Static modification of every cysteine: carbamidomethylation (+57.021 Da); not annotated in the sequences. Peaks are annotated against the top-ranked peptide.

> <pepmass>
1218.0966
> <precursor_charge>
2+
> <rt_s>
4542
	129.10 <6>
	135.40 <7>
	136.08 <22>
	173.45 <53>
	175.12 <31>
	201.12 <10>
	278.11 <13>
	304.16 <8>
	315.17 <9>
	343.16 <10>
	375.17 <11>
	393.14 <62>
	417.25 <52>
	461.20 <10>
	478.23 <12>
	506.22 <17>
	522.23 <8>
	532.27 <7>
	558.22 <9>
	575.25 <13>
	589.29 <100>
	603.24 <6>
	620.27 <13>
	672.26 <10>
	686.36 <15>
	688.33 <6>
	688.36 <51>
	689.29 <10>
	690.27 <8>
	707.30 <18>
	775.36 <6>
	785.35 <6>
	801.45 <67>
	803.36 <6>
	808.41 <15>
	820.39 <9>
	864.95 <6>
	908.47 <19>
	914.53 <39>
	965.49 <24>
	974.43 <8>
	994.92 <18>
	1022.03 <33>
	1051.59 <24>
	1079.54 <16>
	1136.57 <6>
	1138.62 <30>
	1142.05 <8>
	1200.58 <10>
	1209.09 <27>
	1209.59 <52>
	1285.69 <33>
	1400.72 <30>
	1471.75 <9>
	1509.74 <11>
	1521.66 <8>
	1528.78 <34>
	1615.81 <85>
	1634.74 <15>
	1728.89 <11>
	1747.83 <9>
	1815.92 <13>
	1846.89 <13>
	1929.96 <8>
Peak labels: Imm-Y = 136.08, y1 = 175.12, int. SI = 201.12, b2 = 278.11, y2 = 304.16, int. LNS = 315.17, int. NDL = 343.16, b3 = 393.14, y3 = 417.25, a4 = 478.23, b4 = 506.22, y4 = 532.27, y5 = 589.29, b5-NH3 = 603.24, b5 = 620.27, y6 = 688.36, b6-H2O = 689.29, b6-NH3 = 690.27, b6 = 707.30, y7 = 801.45, b7-NH3 = 803.36, y15²⁺ = 808.41, b7 = 820.39, y16²⁺ = 864.95, y17²⁺ = 908.47, y8 = 914.53, y18²⁺ = 965.49, y19²⁺ = 1022.03, y9 = 1051.59, y20²⁺ = 1079.54, y21²⁺ = 1136.57, y10 = 1138.62, prec-H2O²⁺ = 1209.09, prec-NH3²⁺ = 1209.59, y11 = 1285.69, y12 = 1400.72, y13 = 1471.75, b14 = 1521.66, y14 = 1528.78, y15 = 1615.81, b15 = 1634.74, y16 = 1728.89, b16 = 1747.83, y17 = 1815.92, b17 = 1846.89, y18 = 1929.96
Putative peptide: YNDLNSISGADFSHLLVGDIER
Est. probability: 0.99
Formula: C106H163N29O37 | Calculated monoisotopic mass: 2434.1765 Da | Mass error: +0.9 ppm | Share of listed intensity explained: 84% | Backbone bonds with an ion: 21 of 21 | Protein match: Outer membrane receptor (SMUL_2085, A0AA86AM44) | Neutral mass: 2434.179 Da

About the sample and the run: The study's record names Sulfurospirillum multivorans and Sulfurospirillum cavolei NBRC 109482. Recorded for this sample: material: cells; extract: crude extract, short SDS gel cleanup. The protein sample was treated with trypsin for digestion. Fragmentation by HCD; spectra measured on Orbitrap Fusion.